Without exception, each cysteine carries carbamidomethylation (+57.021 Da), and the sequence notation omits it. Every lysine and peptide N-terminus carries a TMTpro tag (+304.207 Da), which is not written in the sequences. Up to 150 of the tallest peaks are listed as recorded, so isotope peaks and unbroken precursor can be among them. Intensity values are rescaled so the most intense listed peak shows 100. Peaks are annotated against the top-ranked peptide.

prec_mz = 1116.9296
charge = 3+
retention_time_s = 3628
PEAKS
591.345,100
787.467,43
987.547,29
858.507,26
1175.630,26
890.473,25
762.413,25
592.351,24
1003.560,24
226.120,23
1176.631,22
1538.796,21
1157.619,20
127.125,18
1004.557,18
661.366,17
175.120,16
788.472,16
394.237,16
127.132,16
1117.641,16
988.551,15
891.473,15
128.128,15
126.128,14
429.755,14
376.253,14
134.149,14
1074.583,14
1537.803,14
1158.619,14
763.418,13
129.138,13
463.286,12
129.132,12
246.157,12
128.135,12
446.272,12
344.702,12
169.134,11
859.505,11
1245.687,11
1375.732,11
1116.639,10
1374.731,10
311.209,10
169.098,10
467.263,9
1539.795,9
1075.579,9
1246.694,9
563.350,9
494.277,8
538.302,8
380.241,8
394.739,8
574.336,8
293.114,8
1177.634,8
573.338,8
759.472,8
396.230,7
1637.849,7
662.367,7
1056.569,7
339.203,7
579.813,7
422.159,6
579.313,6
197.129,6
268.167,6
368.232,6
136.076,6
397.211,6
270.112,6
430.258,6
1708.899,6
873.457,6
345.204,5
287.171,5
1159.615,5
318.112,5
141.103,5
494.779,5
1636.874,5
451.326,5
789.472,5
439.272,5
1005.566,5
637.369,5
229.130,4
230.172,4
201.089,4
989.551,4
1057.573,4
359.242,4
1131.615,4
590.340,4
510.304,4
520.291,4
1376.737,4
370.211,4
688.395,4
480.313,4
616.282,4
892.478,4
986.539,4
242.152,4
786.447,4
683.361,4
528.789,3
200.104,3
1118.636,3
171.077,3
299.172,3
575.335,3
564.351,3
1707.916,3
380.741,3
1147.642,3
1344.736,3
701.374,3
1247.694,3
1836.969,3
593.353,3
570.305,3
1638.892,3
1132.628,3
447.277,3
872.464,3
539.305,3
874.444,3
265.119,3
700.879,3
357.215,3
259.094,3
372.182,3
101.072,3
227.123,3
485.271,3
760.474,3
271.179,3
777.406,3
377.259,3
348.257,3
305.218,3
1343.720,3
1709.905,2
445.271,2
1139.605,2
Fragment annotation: Q immonium 101.072, reporter ion 126.128, reporter ion 127.125, reporter ion 127.132, reporter ion 128.128, reporter ion 128.135, reporter ion 129.132, reporter ion 129.138, reporter ion 134.149, Y immonium 136.076, PA-CO internal 141.103, PA internal 169.098, PV-CO internal 169.134, y1 175.120, PV internal 197.129, GAA internal 200.104, AE internal 201.089, QP internal 226.120, QP internal iso1 227.123, y2-NH3 229.130, LQ internal 242.152, y2 246.157, EE internal 259.094, YE-CO internal 265.119, PVA internal 268.167, YE internal 293.114, AGLG internal 299.172, intact tag 305.218, PAGL internal 339.203, a1 348.257, y3 359.242, b1 376.253, b1 iso1 377.259, PVAE internal 397.211, YEE internal 422.159, b2-H2O 445.271, y4 446.272, y4 iso1 447.277, b2 463.286, PAGLGA internal 467.263, a3 563.350, a3 iso1 564.351, b3-H2O 573.338, y5 574.336, y5 iso1 575.335, b3 591.345, b3 iso1 592.351, b3 iso2 593.353, y6 661.366, y6 iso1 662.367, b4 688.395, a5 759.472, a5 iso1 760.474, y7 762.413, y7 iso1 763.418, b5 787.467, b5 iso1 788.472, b5 iso2 789.472, b6 858.507, b6 iso1 859.505, y8-H2O 872.464, y8 890.473, y8 iso1 891.473, y8 iso2 892.478, y9-NH3 986.539, b7 987.547, b7 iso1 988.551, b7 iso2 989.551, y9 1003.560, y9 iso1 1004.557, y9 iso2 1005.566, b8-H2O 1056.569, b8-H2O iso1 1057.573, b8 1074.583, b8 iso1 1075.579, a9 1147.642, b9-H2O 1157.619, b9-H2O iso1 1158.619, b9-H2O iso2 1159.615, b9 1175.630, b9 iso1 1176.631, b9 iso2 1177.634, y11 1245.687, y11 iso1 1246.694, y11 iso2 1247.694, b11 1343.720, y12 1374.731, y12 iso1 1375.732, y12 iso2 1376.737, y13 1537.803, y13 iso1 1538.796, y13 iso2 1539.795, y14 1636.874
Sequences that fit:
1. ASQPVAESTPAGLGAAVYEEILQTSQSIAR, 99%
PTMs: only the fixed ones | Chemical formula: C139[13C]7H239N37[15N]2O50 | Theoretical neutral mass: 3347.7534 Da | Explained intensity: 77% | Bond coverage: 23 of 29 | Taxon: Mus musculus | Neutral mass: 3347.767 Da

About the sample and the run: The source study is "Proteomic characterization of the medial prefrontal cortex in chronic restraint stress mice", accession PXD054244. This one is from Mus musculus. Sample conditions: material: medial prefrontal cortex. Enzyme: trypsin. MS instrument: Orbitrap Fusion Lumos.